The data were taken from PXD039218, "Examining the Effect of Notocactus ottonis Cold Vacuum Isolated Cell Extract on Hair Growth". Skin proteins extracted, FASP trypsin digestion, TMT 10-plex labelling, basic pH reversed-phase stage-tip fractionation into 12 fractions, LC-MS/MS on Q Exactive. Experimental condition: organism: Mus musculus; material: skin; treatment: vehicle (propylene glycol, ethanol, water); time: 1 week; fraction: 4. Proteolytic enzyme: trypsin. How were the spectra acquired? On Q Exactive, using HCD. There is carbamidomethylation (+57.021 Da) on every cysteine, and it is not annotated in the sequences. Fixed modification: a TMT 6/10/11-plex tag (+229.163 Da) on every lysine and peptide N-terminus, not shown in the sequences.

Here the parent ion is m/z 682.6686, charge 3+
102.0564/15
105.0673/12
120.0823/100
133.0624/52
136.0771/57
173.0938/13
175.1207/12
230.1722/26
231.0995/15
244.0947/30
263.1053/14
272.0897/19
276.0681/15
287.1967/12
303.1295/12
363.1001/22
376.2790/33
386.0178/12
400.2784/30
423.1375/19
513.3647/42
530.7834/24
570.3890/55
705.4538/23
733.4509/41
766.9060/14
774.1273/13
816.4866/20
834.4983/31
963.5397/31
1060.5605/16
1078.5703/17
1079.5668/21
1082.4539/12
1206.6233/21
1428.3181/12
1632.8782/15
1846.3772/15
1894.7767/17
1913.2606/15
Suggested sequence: GILGYTEDQVVSCDFN
Est. probability: 99%
Competing matches: n/a
Calculated monoisotopic mass: 2044.9615 Da
Explained intensity: 74%
Neutral mass: 2044.984 Da
Specificity: one end was not made by the enzyme
Fragment ions:
immonium E: 102.06
immonium F: 120.08
y1: 133.06
immonium Y: 136.08
whole tag: 230.17
int(TE): 231.10
int(DQ): 244.09
y2-NH3: 263.11
int(CD): 276.07
b1: 287.20
int(SCD): 363.10
b2: 400.28
int(CDF): 423.14
b3: 513.36
b4: 570.39
a5: 705.45
b5: 733.45
b6-H2O: 816.49
b6: 834.50
b7: 963.54
b8-H2O: 1060.56
b8: 1078.57
b8 M+1: 1079.57
b9: 1206.62